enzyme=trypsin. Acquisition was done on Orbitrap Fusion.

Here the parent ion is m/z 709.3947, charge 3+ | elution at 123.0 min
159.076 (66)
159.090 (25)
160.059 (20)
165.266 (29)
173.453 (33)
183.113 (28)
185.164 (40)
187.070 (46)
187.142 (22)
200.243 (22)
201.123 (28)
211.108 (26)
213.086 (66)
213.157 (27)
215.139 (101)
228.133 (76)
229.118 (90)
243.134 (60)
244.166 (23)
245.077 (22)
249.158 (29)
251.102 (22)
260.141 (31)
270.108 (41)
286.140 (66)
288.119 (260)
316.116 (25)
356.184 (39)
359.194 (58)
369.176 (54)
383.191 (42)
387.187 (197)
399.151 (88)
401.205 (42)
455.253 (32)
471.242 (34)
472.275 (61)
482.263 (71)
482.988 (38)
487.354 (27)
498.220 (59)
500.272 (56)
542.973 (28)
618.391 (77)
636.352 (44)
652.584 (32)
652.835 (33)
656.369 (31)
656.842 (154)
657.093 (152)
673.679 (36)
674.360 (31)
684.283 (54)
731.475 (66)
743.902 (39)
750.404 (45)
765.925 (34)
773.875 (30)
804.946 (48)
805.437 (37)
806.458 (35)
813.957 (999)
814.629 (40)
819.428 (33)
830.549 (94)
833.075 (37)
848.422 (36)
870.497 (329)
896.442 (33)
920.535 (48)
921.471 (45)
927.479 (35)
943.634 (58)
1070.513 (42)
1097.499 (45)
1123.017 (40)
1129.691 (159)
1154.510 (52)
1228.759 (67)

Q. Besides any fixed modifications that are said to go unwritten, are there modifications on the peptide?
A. No modifications to list.

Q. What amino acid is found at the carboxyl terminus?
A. Lysine, K.

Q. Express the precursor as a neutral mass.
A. 2125.162 Da, where the mass equals 3 times (m/z − 1.00728).

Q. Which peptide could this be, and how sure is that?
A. TGEVLPDGEVGEIVITTLRK, probability 99%

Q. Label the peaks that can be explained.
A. 159.076 [b2] | 187.070 [int GE] | 201.123 [int EV-CO] | 211.108 [int EV-H2O] | 213.086 [int PD] | 215.139 [int IT] | 229.118 [int EV] | 243.134 [int EI] | 270.108 [b3-H2O] | 286.140 [int GEV] | 288.119 [b3] | 359.194 [a4] | 369.176 [b4-H2O] | 383.191 [int LPDG] | 387.187 [b4] | 399.151 [int PDGE] | 472.275 [a5] | 482.263 [b5-H2O] | 498.220 [int PDGEV] | 500.272 [b5] | 618.391 [y5] | 731.475 [y6] | 804.946 [y15-H2O²⁺] | 805.437 [y15-NH3²⁺] | 813.957 [y15²⁺] | 830.549 [y7] | 870.497 [y16²⁺] | 943.634 [y8] | 1129.691 [y10] | 1228.759 [y11]

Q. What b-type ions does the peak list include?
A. b2, b3, b4 and b5.

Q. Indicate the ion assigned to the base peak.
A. The signal at m/z 813.957 is annotated y15²⁺: the last 15 residues (PDGEVGEIVITTLRK), charge 2+.